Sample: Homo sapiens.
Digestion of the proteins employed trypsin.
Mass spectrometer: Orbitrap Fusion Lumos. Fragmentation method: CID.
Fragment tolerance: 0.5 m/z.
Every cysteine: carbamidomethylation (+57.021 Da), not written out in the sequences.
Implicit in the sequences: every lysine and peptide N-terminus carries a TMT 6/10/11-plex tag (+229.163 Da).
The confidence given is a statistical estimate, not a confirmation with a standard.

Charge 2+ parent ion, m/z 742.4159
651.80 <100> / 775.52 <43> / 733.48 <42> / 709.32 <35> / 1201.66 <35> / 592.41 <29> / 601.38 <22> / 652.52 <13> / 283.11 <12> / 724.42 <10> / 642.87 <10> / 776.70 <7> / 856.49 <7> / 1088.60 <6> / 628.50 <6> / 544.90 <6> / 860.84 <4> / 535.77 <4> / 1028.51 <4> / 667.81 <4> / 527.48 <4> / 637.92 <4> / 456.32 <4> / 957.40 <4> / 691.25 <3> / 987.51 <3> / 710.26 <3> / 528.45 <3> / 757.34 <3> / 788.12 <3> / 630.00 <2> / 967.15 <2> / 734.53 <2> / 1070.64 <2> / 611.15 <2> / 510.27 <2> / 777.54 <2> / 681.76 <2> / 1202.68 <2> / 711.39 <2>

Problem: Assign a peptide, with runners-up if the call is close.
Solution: LIATFPDTLTY 99%

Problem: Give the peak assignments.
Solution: 775.52 [b5] | 733.48 [precursor-H2O²⁺] | 709.32 [y6] | 1201.66 [b9] | 283.11 [y2] | 776.70 [b5 isotope] | 856.49 [y7] | 1088.60 [b8] | 628.50 [b4] | 1028.51 [y9] | 527.48 [b3] | 456.32 [b2] | 957.40 [y8] | 691.25 [y6-H2O] | 987.51 [b7] | 710.26 [y6 isotope] | 757.34 [b5-H2O] | 1070.64 [b8-H2O] | 1202.68 [b9 isotope]

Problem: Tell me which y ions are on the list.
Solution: y2, y6, y7, y8 and y9.

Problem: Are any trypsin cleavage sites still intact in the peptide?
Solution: No missed cleavages.